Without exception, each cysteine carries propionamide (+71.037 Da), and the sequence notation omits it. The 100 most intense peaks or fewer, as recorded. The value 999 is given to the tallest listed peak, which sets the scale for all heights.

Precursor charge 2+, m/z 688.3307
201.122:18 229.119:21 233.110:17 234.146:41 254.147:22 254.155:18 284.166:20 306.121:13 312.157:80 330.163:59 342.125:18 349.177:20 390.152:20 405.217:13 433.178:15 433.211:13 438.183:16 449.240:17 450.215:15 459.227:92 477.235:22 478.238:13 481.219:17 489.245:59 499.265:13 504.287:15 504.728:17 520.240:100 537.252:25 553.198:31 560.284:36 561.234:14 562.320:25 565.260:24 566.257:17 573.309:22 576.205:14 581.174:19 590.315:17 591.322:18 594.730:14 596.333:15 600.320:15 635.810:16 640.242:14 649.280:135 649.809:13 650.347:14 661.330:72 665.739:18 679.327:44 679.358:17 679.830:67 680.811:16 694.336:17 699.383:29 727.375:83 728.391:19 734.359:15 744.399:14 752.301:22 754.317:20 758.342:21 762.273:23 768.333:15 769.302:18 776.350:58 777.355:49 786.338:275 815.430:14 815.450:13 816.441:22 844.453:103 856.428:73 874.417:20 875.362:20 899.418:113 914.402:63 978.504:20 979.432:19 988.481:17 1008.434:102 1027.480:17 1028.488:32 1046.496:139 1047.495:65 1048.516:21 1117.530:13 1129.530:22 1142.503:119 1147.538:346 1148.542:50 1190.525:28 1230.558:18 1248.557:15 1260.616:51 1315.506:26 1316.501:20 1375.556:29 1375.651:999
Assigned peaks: y2 234.146, y3 349.177, y5 520.240, y6 649.280, y7 786.338, y8 899.418, y8++ 450.215, y9 1046.496, y10 1147.538, y11 1260.616, b2 229.119, b3 330.163, b4 477.235, b5 590.315, b6 727.375, b7 856.428, b9 1027.480, b10 1142.503, y7-H2O 768.333, y7-NH3 769.302, y9-H2O 1028.488, y10-H2O 1129.530, y10-H2O++ 565.260, b3-H2O 312.157, b4-H2O 459.227, a2 201.122, a4 449.240, a5 562.320, a6 699.383, prec-H2O++ 679.327, prec 1375.651, internal TFLH 499.265, b4 iso1 478.238, prec-H2O++ iso1 679.830, y9 iso1 1047.495, y10 iso1 1148.542
Peptide candidates:
#1 DLTFLHEGNDSK | 0.99
Mods: none | Formula: C59H90N16O22 | Calculated monoisotopic mass: 1374.6416 Da | Error: +3.8 ppm | Explained intensity: 68% | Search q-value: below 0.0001 | Protein match: Rap guanine nucleotide exchange factor 2 (RAPGEF2, Q9Y4G8) | Taxon: Homo sapiens | Measured neutral mass: 1374.647 Da

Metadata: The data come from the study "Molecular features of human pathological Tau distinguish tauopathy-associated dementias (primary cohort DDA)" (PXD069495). In terms of species, the sample is from Homo sapiens. Sample conditions: material: cerebral cortex; clinical group: chronic traumatic encephalopathy; extract: sarkosyl-insoluble fraction. For digestion, trypsin was used. The instrument was timsTOF Pro.